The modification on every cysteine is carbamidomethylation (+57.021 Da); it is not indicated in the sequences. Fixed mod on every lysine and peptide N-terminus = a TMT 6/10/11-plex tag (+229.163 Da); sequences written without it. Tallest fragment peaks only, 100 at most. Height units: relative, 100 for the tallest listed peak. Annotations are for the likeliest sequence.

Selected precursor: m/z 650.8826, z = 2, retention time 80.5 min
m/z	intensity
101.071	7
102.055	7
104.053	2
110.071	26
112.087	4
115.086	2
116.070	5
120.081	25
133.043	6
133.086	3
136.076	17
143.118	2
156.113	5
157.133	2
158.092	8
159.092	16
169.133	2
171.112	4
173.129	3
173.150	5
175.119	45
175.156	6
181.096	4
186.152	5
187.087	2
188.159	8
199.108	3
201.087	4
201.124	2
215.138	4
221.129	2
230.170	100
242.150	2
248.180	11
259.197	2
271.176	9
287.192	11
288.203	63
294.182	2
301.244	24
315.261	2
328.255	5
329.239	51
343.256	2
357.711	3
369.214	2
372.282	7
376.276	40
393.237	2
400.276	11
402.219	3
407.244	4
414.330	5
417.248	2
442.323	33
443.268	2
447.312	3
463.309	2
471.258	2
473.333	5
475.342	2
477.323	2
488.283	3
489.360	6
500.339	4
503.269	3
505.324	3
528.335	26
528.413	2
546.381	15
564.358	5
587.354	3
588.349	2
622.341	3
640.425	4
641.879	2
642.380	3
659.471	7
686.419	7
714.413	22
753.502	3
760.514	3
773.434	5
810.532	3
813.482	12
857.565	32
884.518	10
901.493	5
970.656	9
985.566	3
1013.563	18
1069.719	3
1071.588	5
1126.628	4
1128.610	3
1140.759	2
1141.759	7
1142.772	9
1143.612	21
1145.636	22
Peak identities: 101.07 immonium Q, 159.09 immonium W, 187.09 y(1)-18, 230.17 intact tag, 259.20 a(1), 287.19 b(1), 372.28 a(2), 400.28 b(2), 417.25 y(3), 488.28 y(4), 500.34 a(3), 528.34 b(3), 587.35 y(5), 641.88 parent-18(2+), 642.38 parent-18(2+) iso1, 686.42 a(4), 714.41 b(4), 773.43 y(6), 813.48 b(5), 884.52 b(6), 901.49 y(7)
Candidate: GLQWVAVIW
Confidence: 0.75
Neutral mass: 1299.751 Da

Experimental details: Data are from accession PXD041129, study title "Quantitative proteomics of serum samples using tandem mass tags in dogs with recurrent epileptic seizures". Organism(s): Canis lupus. The sample: material: serum. The digesting enzyme was trypsin. Spectra from Q Exactive.